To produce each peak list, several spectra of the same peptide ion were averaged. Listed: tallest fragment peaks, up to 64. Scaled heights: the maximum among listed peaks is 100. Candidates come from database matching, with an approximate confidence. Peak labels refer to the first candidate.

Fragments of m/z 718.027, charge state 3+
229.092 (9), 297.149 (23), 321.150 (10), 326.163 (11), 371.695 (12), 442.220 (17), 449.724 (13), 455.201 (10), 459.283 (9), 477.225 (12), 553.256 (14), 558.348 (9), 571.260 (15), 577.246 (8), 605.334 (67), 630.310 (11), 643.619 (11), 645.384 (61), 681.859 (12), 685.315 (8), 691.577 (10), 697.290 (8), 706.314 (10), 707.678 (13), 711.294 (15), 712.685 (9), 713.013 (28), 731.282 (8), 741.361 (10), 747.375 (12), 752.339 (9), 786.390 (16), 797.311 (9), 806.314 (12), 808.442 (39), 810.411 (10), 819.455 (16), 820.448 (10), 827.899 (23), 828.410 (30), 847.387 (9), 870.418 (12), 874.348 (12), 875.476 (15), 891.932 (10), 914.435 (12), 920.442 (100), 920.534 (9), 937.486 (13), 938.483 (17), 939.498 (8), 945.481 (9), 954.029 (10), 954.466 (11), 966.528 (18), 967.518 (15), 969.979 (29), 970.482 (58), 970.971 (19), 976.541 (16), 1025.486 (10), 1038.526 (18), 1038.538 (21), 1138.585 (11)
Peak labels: 459.283 [y4], 558.348 [y5], 645.384 [y6], 808.442 [y7], 937.486 [y8], 1038.538 [y9], 442.220 [b5], 571.260 [b6], 914.435 [b9], 920.442 [y8-NH3], 847.387 [y15-NH3^2], 945.481 [y17-NH3^2], 553.256 [b6-H2O], 326.163 [int PVE]
Call: SSAPVELTEAETEYSVNVVK
Assignment confidence: fairly confident
Modifications: none
Molecular formula: C93H150N22O36
Intensity explained: 31%
Bonds covered: 9 of 19

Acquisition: Taxonomy: Zea mays. The data were collected using CID fragmentation.